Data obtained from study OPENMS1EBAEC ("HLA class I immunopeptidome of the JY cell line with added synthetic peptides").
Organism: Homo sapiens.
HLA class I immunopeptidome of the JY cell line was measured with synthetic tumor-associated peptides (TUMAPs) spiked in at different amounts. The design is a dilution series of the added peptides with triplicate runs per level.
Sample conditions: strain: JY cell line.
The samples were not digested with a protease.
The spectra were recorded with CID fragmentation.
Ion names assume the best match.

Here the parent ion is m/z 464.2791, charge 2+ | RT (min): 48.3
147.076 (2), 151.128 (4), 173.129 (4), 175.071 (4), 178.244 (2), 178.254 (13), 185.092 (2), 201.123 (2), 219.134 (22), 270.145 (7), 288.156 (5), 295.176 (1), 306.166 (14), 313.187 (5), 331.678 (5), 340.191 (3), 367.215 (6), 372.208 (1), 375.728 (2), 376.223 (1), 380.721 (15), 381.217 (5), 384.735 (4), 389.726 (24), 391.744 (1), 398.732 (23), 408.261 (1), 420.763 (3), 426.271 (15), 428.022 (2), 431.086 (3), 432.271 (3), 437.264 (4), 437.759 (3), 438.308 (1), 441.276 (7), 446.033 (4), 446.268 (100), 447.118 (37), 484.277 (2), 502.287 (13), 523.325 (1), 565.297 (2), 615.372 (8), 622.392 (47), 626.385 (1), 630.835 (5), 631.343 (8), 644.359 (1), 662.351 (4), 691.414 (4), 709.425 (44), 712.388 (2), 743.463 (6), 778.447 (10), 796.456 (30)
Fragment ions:
| m/z | ion |
|---|---|
| 219.134 | y2 |
| 306.166 | y3 |
| 502.287 | y5 |
| 615.372 | y6 |
| 743.463 | y7 |
| 420.763 | y8++ |
| 185.092 | b2 |
| 313.187 | b3 |
| 426.271 | b4 |
| 523.325 | b5 |
| 622.392 | b6 |
| 709.425 | b7 |
| 796.456 | b8 |
| 398.732 | b8++ |
| 201.123 | y2-H2O |
| 288.156 | y3-H2O |
| 484.277 | y5-H2O |
| 295.176 | b3-H2O |
| 408.261 | b4-H2O |
| 691.414 | b7-H2O |
| 778.447 | b8-H2O |
| 389.726 | b8-H2O++ |
| 147.076 | internal SS-CO |
| 175.071 | internal SS |
| 438.308 | internal KLPV |
Best hit: SPKLPVSSL (prob. 99%)
Modified residues: none
Elemental formula: C42H74N10O13
Error: -0.0 ppm
Intensity explained: 53%
Species: Homo sapiens